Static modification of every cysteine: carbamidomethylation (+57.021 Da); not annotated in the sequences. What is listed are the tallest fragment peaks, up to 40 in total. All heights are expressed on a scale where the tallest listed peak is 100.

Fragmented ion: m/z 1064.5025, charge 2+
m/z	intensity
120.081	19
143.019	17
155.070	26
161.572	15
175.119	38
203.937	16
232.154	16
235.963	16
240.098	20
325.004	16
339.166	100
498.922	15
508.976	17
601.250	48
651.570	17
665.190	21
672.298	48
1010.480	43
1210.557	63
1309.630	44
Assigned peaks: {"175.119": "y1", "1010.480": "y9", "1210.557": "y11", "1309.630": "y12", "240.098": "b2", "339.166": "b3", "601.250": "b5", "672.298": "b6", "120.081": "F immonium"}
Potential peptides:
1) [Gln->pyro-Glu]-QQVFDAFVAEGKDVSAYDR [90%]
Precursor error: -0.2 ppm
Explained intensity: 69%
Cleavages seen: 8 of 18
Precursor neutral mass: 2126.990 Da
Stretches of unproven order: Q1-Q2, F4-D5, A9-E10, G11-D18

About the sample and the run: The sample was digested using trypsin. Run on Orbitrap Fusion. Fragment m/z values are singly charged equivalents where a charge could be assigned, and as recorded otherwise.